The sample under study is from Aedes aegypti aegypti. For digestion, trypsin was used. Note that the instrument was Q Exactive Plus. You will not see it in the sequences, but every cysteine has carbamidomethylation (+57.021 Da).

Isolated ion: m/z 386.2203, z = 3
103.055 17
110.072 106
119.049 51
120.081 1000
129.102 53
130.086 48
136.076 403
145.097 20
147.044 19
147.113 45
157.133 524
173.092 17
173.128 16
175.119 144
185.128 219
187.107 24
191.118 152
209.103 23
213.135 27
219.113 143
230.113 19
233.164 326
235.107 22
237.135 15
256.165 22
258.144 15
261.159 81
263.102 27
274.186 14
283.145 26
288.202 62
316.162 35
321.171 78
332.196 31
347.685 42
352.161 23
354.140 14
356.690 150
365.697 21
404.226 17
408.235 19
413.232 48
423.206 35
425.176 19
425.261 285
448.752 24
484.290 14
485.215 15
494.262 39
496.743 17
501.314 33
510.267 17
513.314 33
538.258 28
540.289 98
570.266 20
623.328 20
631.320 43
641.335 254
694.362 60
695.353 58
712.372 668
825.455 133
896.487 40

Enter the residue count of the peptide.
10 residues in total.

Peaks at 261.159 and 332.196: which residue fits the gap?
The gap is 71.037, which matches alanine (A), residue mass 71.037.

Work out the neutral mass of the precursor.
Evaluating 3 × (m/z − 1.00728) gives 1155.639 Da.

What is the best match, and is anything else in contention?
LFAIATDHLR - near certain

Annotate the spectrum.
y1 = 175.119; y2 = 288.202; y3 = 425.261; y3^2+ = 213.135; y4 = 540.289; y5 = 641.335; y5^2+ = 321.171; y6 = 712.372; y6^2+ = 356.690; y7 = 825.455; y7^2+ = 413.232; y8 = 896.487; y8^2+ = 448.752; b2 = 261.159; b3 = 332.196; y3-NH3 = 408.235; y5-H2O = 623.328; y6-H2O = 694.362; y6-H2O^2+ = 347.685; y7-H2O^2+ = 404.226; a2 = 233.164; AT-CO internal = 145.097; AI-CO internal = 157.133; AT internal = 173.092; AI internal = 185.128; FA-CO internal = 191.118; FA internal = 219.113; AIA internal = 256.165; TDH internal = 354.140; ATDH internal = 425.176; immonium H = 110.072; immonium F = 120.081

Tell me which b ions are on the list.
b2 and b3.

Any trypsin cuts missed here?
No site was missed.

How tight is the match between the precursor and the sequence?
Expected m/z 386.2206; deviation -0.8 ppm.

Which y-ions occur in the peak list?
y1, y2, y3, y4, y5, y6, y7 and y8.